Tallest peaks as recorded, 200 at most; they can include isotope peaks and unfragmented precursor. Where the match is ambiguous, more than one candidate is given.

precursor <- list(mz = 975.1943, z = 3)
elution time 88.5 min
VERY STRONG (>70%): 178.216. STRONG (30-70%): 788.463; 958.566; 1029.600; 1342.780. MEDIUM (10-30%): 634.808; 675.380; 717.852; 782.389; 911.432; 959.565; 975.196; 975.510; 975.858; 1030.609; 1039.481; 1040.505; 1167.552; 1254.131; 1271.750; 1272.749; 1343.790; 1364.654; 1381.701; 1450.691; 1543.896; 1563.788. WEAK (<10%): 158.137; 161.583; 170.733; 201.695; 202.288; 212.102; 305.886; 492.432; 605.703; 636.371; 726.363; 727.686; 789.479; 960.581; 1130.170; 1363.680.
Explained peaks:
b11++	634.808
y11++	636.371
y6	675.380
b7	782.389
y7	788.463
b8	911.432
y9	958.566
y9 13C	959.565
parent+++	975.196
y10	1029.600
y10 13C	1030.609
b9	1039.481
b10	1167.552
y11	1271.750
y11 13C	1272.749
y12	1342.780
y12 13C	1343.790
b12-H2O	1363.680
b12-NH3	1364.654
b12	1381.701
b13-H2O	1450.691
b14-H2O	1563.788
Shortlist:
1. TAIHEVMEQQTISIAK[GG]AGILTTLNAR	good, 90%
Formula: C125H215N37O41S; Error: +0.5 ppm; Explained intensity: 60%; Cleavages seen: 12 of 25; Taxon: Homo sapiens; Stretches of unproven order: T1-M7, S13-I14, G18-I19, T21-R26

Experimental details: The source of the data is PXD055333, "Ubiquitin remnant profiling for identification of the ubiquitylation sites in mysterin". This sample is of Homo sapiens origin. Recorded for this sample: strain: HEK293T; material: cells; genotype: mysterin wild type overexpression; extract: K-ε-GG ubiquitin remnant peptide enrichment. The digestion used trypsin. Setup: Orbitrap Fusion Lumos, HCD.